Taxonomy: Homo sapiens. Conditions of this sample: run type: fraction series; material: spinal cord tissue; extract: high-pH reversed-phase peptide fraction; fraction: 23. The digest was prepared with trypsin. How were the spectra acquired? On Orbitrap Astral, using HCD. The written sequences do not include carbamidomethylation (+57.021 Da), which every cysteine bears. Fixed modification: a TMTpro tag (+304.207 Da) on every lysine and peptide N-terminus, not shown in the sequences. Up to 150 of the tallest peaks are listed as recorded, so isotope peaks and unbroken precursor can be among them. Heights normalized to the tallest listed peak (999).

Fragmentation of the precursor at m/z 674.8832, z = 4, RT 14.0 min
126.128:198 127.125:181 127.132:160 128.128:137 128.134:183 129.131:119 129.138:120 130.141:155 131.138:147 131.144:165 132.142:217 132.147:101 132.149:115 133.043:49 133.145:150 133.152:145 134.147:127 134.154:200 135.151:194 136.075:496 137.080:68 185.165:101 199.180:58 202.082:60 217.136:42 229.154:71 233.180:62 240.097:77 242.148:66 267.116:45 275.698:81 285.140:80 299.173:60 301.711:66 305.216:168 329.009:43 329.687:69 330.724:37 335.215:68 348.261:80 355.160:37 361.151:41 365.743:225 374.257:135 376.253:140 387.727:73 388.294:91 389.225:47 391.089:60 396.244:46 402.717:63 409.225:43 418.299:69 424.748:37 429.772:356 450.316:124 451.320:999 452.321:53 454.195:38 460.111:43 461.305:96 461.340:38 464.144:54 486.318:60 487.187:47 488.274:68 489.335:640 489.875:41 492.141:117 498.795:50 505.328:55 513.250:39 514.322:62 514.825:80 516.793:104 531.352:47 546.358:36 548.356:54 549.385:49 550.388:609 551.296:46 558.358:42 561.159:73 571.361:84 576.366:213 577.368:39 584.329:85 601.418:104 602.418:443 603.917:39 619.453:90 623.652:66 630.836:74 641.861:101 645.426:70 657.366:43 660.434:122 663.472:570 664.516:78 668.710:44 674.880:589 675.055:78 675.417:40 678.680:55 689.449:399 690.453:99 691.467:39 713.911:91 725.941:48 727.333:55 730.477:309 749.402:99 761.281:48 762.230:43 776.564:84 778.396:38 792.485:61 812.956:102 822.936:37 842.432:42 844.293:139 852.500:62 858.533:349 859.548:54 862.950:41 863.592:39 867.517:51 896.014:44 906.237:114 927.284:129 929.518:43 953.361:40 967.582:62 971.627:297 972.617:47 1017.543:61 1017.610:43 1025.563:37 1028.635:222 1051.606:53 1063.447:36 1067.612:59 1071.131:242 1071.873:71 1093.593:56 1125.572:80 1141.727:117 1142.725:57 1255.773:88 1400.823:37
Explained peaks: 451.32 y1 +K | 550.39 y2 +V | 275.70 y2²⁺ | 663.47 y3 +L | 776.56 y4 +I | 863.59 y5 +S | 778.40 y11²⁺ | 376.25 b1 +A | 489.34 b2 +I | 602.42 b3 +L | 730.48 b4 +Q | 858.53 b5 +Q | 971.63 b6 +L | 1028.64 b7 +G | 1141.73 b8 +L | 1255.77 b9 +N | 348.26 a1 | 461.34 a2 | 674.88 precursor⁴⁺ | 299.17 QLG internal | 391.09 CDD internal | 464.14 STCD internal | 492.14 TCDD internal | 133.04 immonium C(cam) | 305.22 tag ion | 126.13 tag reporter | 127.13 tag reporter | 127.13 tag reporter | 128.13 tag reporter | 128.13 tag reporter | 129.13 tag reporter | 129.14 tag reporter | 130.14 tag reporter | 131.14 tag reporter | 131.14 tag reporter | 132.14 tag reporter | 132.15 tag reporter | 132.15 tag reporter | 133.15 tag reporter | 133.15 tag reporter | 134.15 tag reporter | 134.15 tag reporter | 135.15 tag reporter | 452.32 y1 M+1 | 1142.73 b8 M+1
Top hit: AILQQLGLNSTCDDSILVK (99%)
Mass error: -1.4 ppm; Matched intensity: 53%; Bonds covered: 14 of 18; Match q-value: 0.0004; Species: Homo sapiens